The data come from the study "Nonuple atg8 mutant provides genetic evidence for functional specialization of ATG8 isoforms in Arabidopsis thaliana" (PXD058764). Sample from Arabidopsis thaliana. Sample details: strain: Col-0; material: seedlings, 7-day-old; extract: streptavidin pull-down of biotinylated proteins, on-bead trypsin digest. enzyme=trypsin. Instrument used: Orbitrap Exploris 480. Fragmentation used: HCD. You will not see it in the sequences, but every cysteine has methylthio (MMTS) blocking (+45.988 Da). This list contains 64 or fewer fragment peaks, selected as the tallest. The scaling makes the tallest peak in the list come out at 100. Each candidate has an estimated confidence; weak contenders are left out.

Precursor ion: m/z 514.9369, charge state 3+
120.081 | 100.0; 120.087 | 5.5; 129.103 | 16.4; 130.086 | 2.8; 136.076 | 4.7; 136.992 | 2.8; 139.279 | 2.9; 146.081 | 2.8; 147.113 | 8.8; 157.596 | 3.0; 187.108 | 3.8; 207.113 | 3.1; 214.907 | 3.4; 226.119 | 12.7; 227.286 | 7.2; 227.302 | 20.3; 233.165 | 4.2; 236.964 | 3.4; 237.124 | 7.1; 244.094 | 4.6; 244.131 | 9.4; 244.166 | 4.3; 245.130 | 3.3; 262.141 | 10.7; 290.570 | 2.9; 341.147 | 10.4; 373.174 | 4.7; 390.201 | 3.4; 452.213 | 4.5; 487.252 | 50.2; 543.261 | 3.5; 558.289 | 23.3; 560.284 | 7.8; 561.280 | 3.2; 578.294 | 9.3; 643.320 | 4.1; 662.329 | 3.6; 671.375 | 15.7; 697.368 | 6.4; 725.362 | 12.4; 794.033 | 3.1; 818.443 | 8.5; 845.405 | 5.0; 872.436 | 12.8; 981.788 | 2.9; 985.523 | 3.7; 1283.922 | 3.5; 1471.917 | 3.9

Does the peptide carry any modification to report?
No, none to report.

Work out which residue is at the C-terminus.
Lysine, K.

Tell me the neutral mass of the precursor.
In daltons, 1541.789, from (m/z − 1.00728) × 3.

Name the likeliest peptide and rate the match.
KFSQSFFLAPQDK
ID confidence: 0.99

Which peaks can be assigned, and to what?
120.081 immonium F, 129.103 y1-H2O, 130.086 y1-NH3, 147.113 y1, 226.119 PQ internal, 244.094 QD internal, 244.131 y4^2+, 262.141 y2, 341.147 PQD internal, 373.174 y3-NH3, 390.201 y3, 487.252 y4, 558.289 y5, 560.284 b5-H2O, 578.294 b5, 671.375 y6, 697.368 a6, 725.362 b6, 818.443 y7, 872.436 b7, 985.523 b8